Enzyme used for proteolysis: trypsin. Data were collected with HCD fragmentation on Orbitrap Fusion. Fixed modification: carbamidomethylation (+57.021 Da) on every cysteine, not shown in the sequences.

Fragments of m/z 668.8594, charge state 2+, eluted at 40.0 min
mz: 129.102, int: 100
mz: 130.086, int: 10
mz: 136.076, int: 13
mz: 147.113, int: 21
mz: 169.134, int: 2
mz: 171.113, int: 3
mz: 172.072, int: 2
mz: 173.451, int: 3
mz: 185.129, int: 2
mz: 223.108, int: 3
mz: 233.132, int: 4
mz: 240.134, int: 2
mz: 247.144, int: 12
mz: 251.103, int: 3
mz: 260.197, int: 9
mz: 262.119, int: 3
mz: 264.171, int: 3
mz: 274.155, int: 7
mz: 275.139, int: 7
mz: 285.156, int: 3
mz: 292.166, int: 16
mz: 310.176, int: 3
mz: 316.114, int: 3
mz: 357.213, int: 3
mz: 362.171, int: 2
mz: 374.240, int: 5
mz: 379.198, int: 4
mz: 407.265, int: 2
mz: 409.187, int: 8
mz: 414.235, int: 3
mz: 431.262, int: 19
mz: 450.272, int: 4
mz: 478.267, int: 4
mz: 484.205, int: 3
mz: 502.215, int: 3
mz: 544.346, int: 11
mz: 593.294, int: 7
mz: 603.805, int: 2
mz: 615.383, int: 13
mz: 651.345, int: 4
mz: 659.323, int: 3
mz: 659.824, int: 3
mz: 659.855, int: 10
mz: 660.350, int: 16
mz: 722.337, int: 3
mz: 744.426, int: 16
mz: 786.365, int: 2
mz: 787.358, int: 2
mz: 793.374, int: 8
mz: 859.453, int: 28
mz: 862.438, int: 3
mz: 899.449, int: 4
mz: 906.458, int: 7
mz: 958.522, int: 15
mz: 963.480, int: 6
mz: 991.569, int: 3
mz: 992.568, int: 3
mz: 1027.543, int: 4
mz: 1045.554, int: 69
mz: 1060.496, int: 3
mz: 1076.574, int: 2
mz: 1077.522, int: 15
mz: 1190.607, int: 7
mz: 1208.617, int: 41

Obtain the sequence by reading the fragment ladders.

Precursor record: m/z 668.8594 | charge 2+ | neutral mass 1335.704 Da.

Beginning at water plus a proton (19.018), read the y ions from the C-terminus:
y1 147.113: +128.095 = K
y2 260.197: +113.084 = L/I
y3 374.240: +114.043 = N
y4 431.262: +57.022 = G
y5 544.346: +113.084 = L/I
y6 615.383: +71.037 = A
y7 744.426: +129.043 = E
y8 859.453: +115.027 = D
y9 958.522: +99.069 = V
y10 1045.554: +87.032 = S
y11 1208.617: +163.063 = Y
From the final y ion to the full peptide (MH+): 128.09 = K

Reading the b ions from the N-terminus, with a proton (1.007) as the start:
b2 292.166: +291.159 = perhaps K + Y (order unknown)
b3 379.198: +87.032 = S
b4 478.267: +99.069 = V
b5 593.294: +115.027 = D
b6 722.337: +129.043 = E
b7 793.374: +71.037 = A
b8 906.458: +113.084 = L/I
b9 963.480: +57.022 = G
b10 1077.522: +114.042 = N
b11 1190.607: +113.085 = L/I
From the last b ion to the whole peptide (MH+ - H2O): 128.09 = K

The peptide that matches is KYSVDEALGNIK, with a calculated mass of 1335.703 Da. The masses do not tell L from I, so that choice is not read from the ladders.

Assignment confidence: 99%
Assignments:
129.10 y1-H2O
130.09 y1-NH3
136.08 immonium Y
147.11 y1
171.11 internal LG
172.07 internal GN
185.13 internal AL
223.11 internal YS-CO
251.10 internal YS
260.20 y2
264.17 a2
274.16 b2-H2O
275.14 b2-NH3
285.16 internal LGN
292.17 b2
316.11 internal DEA
357.21 y3-NH3
362.17 b3-NH3
374.24 y3
379.20 b3
414.24 y4-NH3
431.26 y4
450.27 a4
478.27 b4
544.35 y5
593.29 b5
615.38 y6
659.86 p-H2O++
660.35 p-NH3++
722.34 b6
744.43 y7
793.37 b7
859.45 y8
906.46 b8
958.52 y9
963.48 b9
1027.54 y10-H2O
1045.55 y10
1060.50 b10-NH3
1077.52 b10
1190.61 b11
1208.62 y11